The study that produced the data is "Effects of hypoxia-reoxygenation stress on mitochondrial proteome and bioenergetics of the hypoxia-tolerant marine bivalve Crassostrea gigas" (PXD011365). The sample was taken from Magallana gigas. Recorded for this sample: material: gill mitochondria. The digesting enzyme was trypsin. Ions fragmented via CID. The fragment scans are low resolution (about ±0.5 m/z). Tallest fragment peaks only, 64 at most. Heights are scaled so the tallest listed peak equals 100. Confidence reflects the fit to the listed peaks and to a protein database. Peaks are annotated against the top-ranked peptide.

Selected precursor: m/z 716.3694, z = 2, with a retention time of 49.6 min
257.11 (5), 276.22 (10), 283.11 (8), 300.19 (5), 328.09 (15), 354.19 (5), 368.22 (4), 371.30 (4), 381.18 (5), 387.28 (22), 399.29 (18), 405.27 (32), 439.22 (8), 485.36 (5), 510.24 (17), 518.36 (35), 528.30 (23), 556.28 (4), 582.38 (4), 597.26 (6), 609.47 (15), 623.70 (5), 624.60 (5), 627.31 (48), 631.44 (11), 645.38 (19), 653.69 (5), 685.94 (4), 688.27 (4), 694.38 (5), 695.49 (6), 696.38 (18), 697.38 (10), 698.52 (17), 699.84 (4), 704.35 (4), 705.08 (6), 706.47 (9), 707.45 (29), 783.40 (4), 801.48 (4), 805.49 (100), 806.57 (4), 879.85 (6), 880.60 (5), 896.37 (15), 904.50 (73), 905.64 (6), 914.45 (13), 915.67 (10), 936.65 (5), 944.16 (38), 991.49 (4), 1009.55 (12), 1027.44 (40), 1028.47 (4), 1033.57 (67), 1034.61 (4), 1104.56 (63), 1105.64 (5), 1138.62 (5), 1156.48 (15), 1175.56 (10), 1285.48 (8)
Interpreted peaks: 257.11 = b4, 276.22 = y2, 300.19 = a5, 328.09 = b5, 371.30 = a6, 381.18 = b6-18, 387.28 = y3-18, 399.29 = b6, 405.27 = y3, 510.24 = b7-18, 518.36 = y4, 528.30 = b7, 609.47 = b8-18, 627.31 = b8, 631.44 = y5, 645.38 = y13^2+, 696.38 = b9-18, 697.38 = b9-18 isotope, 707.45 = precursor-18^2+, 783.40 = b10-18, 801.48 = b10, 805.49 = y7, 806.57 = y7 isotope, 896.37 = b11-18, 904.50 = y8, 905.64 = y8 isotope, 914.45 = b11, 1009.55 = b12-18, 1027.44 = b12, 1028.47 = b12 isotope, 1033.57 = y9, 1034.61 = y9 isotope, 1104.56 = y10, 1105.64 = y10 isotope, 1138.62 = b13-18, 1156.48 = b13, 1175.56 = y11, 1285.48 = b14
Match: AAGGAAEVSSILEEK
Certainty: 99%
Modifications: none | Formula: C60H102N16O24 | Precursor error: -0.7 ppm | Intensity explained: 81% | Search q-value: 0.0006 | Peptide ends: one end was not made by the enzyme | Order taken from the database: none